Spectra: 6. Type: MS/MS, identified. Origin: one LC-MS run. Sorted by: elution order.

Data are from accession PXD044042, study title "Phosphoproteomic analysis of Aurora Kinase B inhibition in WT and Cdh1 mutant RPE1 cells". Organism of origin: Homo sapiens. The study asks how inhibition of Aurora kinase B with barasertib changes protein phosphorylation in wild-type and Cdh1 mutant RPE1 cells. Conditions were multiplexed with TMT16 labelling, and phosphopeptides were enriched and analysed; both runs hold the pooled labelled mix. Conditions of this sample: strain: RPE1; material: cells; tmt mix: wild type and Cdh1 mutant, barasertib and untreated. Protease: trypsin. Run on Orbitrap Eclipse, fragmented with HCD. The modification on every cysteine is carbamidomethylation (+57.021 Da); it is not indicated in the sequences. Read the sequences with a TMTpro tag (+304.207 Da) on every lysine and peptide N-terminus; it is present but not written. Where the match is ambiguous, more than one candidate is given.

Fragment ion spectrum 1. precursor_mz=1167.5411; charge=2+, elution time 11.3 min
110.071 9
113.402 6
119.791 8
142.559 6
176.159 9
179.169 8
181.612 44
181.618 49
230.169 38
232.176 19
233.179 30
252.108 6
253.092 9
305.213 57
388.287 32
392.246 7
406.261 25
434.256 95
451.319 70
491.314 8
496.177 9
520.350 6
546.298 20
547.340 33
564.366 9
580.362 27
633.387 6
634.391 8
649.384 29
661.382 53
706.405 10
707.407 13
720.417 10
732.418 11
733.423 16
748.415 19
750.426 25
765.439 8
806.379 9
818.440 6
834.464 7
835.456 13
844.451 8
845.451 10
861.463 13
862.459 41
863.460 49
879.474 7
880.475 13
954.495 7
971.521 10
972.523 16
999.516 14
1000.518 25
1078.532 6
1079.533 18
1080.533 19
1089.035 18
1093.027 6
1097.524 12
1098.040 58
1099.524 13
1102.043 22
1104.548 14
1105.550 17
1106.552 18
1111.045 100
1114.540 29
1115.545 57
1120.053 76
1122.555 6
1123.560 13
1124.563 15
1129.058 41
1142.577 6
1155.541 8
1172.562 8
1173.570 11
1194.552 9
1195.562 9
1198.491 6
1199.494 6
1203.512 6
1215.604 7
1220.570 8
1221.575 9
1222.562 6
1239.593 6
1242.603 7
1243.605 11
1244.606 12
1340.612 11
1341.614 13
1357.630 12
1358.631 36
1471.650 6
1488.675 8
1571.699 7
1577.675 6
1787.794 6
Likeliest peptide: ELNSNHDGADETS(+79.97)EK
Conf.: good, 90%
Runners-up: ELNSNHDGADET(+79.97)SEK (speculative, 10%)
Mass error: +0.3 ppm | Cleavages seen: 11 of 14 | Residues the ladder does not order: G8-A9, E11-S13
Ion assignments for the first candidate:
* 110.07 = immonium H
* 305.21 = intact tag
* 406.26 = a1
* 434.26 = b1
* 451.32 = y1
* 547.34 = b2
* 580.36 = y2
* 633.39 = a3
* 649.38 = y3-H3PO4
* 661.38 = b3
* 720.42 = a4
* 748.42 = b4
* 750.43 = y4-H3PO4
* 834.46 = a5
* 844.45 = b5-H2O
* 862.46 = b5
* 879.47 = y5-H3PO4
* 971.52 = a6
* 999.52 = b6
* 1097.52 = b7-NH3
* 1114.54 = b7
* 1122.56 = y8-H3PO4
* 1203.51 = y8-NH3
* 1242.60 = b9
* 1340.61 = b10-NH3
* 1341.61 = b10-NH3 isotope
* 1357.63 = b10
* 1488.68 = y11-H3PO4

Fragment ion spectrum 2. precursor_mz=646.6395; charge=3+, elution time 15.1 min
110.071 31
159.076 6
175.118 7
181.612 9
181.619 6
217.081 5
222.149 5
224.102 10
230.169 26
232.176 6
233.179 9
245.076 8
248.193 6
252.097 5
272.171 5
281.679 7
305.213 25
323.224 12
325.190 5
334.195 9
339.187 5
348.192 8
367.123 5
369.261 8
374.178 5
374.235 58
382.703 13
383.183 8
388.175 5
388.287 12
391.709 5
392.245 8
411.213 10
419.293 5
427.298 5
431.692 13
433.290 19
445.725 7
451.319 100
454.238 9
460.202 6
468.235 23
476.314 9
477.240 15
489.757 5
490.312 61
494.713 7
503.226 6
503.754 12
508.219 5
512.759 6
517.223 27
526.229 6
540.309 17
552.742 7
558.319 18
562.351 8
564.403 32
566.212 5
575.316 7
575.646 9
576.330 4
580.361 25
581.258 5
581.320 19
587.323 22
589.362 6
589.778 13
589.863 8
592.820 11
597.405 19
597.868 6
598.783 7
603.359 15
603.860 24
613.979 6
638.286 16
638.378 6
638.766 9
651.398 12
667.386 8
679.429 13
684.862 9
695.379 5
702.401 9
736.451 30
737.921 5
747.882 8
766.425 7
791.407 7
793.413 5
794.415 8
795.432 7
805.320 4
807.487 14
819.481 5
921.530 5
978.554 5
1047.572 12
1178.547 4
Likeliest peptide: S(+79.97)PSHS(+79.97)GNAGDLK
Conf.: firm, 98%
Mass error: +1.3 ppm | Cleavages seen: 7 of 11 | Residues the ladder does not order: S1-S5
Ion assignments:
* 110.07 = immonium H
* 305.21 = intact tag
* 348.19 = b4-H3PO4++
* 388.18 = b4-H2O++
* 431.69 = b5-H3PO4++
* 451.32 = y1
* 460.20 = b6-H3PO4++
* 517.22 = b7-H3PO4++
* 552.74 = b8-H3PO4++
* 558.32 = b3-H3PO4
* 564.40 = y2
* 566.21 = b7++
* 581.26 = b9-H3PO4++
* 592.82 = y9-H3PO4++
* 613.98 = precursor-H3PO4+++
* 638.29 = b3-H2O
* 638.77 = b10-H3PO4++
* 679.43 = y3
* 684.86 = y11-H3PO4++
* 695.38 = b4-H3PO4
* 736.45 = y4
* 807.49 = y5
* 921.53 = y6
* 978.55 = y7
* 1047.57 = y8-H3PO4

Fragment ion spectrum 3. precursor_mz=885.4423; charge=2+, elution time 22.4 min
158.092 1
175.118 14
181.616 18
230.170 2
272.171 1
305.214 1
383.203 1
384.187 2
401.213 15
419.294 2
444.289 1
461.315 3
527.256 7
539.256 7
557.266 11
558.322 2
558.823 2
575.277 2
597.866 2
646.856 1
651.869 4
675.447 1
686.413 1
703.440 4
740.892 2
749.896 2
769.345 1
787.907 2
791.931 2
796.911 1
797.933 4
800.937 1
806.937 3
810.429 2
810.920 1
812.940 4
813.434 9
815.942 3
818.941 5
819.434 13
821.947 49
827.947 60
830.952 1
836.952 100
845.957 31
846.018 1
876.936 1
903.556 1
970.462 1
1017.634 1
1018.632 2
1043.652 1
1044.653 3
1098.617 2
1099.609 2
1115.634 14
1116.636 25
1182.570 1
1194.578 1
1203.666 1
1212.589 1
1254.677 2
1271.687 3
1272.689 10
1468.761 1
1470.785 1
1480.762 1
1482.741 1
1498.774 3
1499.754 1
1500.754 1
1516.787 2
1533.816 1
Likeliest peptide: RLEISPDSS(+79.97)PER
Conf.: good, 85%
Runners-up: RLEISPDS(+79.97)SPER (speculative, 10%)
Mass error: +1.1 ppm | Cleavages seen: 6 of 11 | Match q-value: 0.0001 | Residues the ladder does not order: L2-E3, I4-S5, P6-D7, S8-S9, P10-E11
Ion assignments for the first candidate:
* 158.09 = y1-NH3
* 175.12 = y1
* 305.21 = intact tag
* 383.20 = y3-H2O
* 384.19 = y3-NH3
* 401.21 = y3
* 461.32 = b1
* 557.27 = y5-H3PO4
* 558.32 = b7++
* 558.82 = b7++ isotope
* 675.45 = a3
* 686.41 = b3-NH3
* 703.44 = b3
* 769.35 = y7-H3PO4
* 903.56 = b5
* 1098.62 = b7-NH3
* 1115.63 = b7
* 1271.69 = b9-H3PO4

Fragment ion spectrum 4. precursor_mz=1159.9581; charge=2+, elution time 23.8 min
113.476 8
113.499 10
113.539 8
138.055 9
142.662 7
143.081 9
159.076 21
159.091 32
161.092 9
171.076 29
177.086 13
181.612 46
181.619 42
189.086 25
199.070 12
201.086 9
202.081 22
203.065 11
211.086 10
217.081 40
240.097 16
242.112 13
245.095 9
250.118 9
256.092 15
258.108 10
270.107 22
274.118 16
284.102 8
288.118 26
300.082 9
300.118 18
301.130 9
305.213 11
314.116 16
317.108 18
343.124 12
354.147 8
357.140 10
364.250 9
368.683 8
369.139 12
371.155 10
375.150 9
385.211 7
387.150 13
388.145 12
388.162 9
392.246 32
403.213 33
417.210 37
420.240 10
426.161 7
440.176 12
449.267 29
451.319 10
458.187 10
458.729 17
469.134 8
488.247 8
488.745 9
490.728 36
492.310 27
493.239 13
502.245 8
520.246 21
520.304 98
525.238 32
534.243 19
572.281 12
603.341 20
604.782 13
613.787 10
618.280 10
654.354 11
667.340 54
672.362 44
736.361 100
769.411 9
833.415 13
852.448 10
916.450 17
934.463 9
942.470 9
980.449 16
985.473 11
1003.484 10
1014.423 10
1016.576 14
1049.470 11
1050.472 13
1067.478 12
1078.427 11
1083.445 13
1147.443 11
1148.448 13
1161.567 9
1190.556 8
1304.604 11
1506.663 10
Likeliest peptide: SGAM(+15.99)S(+79.97)PM(+15.99)SWNSDASTSEAS
Conf.: firm, 99%
Mass error: -1.0 ppm | Cleavages seen: 6 of 18 | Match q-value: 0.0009 | Residues the ladder does not order: S5-M7, S8-E17, A18-S19
Ion assignments:
* 159.08 = y2-H2O
* 159.09 = immonium W
* 177.09 = y2
* 288.12 = y3-H2O
* 305.21 = intact tag
* 317.11 = int(NSD)
* 364.25 = a1
* 375.15 = y4-H2O
* 388.15 = int(NSDA)
* 388.16 = int(SWN)
* 392.25 = b1
* 449.27 = b2
* 492.31 = a3
* 520.30 = b3
* 603.34 = b4-CH4SO
* 667.34 = b4
* 736.36 = b5-H3PO4
* 833.42 = b6-H3PO4
* 980.45 = b7-H3PO4
* 1014.42 = b7-CH4SO
* 1067.48 = b8-H3PO4
* 1078.43 = b7
* 1147.44 = b8-H2O
* 1148.45 = b8-H2O isotope

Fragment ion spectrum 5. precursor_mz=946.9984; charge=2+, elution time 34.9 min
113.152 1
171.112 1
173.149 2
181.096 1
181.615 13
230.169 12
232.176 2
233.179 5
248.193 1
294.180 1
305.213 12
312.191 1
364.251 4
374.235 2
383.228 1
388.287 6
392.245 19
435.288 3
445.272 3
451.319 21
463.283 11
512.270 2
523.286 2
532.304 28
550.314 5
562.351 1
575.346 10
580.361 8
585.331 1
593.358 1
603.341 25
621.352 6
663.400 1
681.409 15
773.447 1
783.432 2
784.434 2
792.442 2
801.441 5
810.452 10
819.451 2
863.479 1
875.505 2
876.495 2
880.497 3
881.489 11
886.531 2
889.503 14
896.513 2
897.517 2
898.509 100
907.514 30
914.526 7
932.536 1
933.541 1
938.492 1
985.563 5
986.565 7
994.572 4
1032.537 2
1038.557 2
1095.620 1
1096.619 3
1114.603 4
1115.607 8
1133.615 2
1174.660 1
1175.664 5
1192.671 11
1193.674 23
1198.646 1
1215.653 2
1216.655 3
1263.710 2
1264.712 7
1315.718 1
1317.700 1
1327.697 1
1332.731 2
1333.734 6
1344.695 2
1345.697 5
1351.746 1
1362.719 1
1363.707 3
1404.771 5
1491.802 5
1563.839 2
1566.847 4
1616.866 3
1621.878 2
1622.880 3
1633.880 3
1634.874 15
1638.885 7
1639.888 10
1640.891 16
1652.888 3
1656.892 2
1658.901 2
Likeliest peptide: SAS(+79.97)APTLAETEK
Conf.: firm, 98%
Mass error: +1.8 ppm | Cleavages seen: 11 of 11 | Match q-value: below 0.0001 | Residues the ladder does not order: none
Ion assignments:
* 294.18 = int(PTL-H2O)
* 305.21 = intact tag
* 312.19 = int(PTL)
* 364.25 = a1
* 383.23 = int(APTL)
* 392.25 = b1
* 435.29 = a2
* 445.27 = b2-H2O
* 451.32 = y1
* 463.28 = b2
* 512.27 = int(PTLAE)
* 532.30 = b3-H3PO4
* 562.35 = y2-H2O
* 580.36 = y2
* 603.34 = b4-H3PO4
* 663.40 = y3-H2O
* 681.41 = y3
* 792.44 = y4-H2O
* 801.44 = b6-H3PO4
* 810.45 = y4
* 863.48 = y5-H2O
* 881.49 = y5
* 914.53 = b7-H3PO4
* 985.56 = b8-H3PO4
* 994.57 = y6
* 1095.62 = y7
* 1114.60 = b9-H3PO4
* 1174.66 = y8-H2O
* 1192.67 = y8
* 1215.65 = b10-H3PO4
* 1263.71 = y9
* 1332.73 = y10-H3PO4
* 1344.70 = b11-H3PO4

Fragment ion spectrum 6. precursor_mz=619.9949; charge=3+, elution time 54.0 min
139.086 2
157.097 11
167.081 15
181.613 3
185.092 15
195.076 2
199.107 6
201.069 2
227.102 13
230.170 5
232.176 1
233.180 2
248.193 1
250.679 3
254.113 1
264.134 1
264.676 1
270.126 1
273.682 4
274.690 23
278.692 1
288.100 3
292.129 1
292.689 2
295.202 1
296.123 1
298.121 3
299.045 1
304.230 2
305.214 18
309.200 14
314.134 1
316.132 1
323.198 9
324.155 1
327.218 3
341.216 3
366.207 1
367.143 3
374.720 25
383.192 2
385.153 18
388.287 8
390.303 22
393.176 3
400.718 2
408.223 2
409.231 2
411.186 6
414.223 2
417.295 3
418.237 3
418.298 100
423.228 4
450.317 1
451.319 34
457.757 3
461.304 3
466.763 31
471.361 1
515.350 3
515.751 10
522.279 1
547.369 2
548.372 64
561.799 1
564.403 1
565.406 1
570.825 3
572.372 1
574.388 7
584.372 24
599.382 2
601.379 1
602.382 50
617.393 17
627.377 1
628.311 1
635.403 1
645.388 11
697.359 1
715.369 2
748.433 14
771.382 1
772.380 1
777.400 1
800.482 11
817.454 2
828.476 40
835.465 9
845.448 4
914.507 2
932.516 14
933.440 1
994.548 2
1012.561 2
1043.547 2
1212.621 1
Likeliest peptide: LPSPEPSMS(+79.97)PK
Conf.: firm, 99%
Mass error: +1.3 ppm | Cleavages seen: 9 of 10 | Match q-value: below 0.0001 | Residues the ladder does not order: P4-E5
Ion assignments:
* 157.10 = int(PS-CO)
* 167.08 = int(PS-H2O)
* 185.09 = int(PS)
* 199.11 = int(PE-CO)
* 227.10 = int(PE)
* 274.69 = y2++
* 296.12 = int(SPE-H2O)
* 298.12 = int(PSM-H2O)
* 299.05 = int(MS(+79.97))
* 305.21 = intact tag
* 309.20 = y3-H3PO4++
* 314.13 = int(SPE)
* 316.13 = int(PSM)
* 324.16 = int(PEP)
* 374.72 = y4-H3PO4++
* 390.30 = a1
* 411.19 = int(PSPE)
* 418.24 = y5-H3PO4++
* 418.30 = b1
* 451.32 = y1
* 466.76 = y6-H3PO4++
* 515.35 = b2
* 515.75 = y6++
* 548.37 = y2
* 574.39 = a3
* 584.37 = b3-H2O
* 602.38 = b3
* 617.39 = y3-H3PO4
* 697.36 = y3-H2O
* 715.37 = y3
* 748.43 = y4-H3PO4
* 800.48 = a5
* 828.48 = b5
* 835.47 = y5-H3PO4
* 932.52 = y6-H3PO4
* 933.44 = y5
* 994.55 = b7-H2O
* 1012.56 = b7
* 1212.62 = b9-H3PO4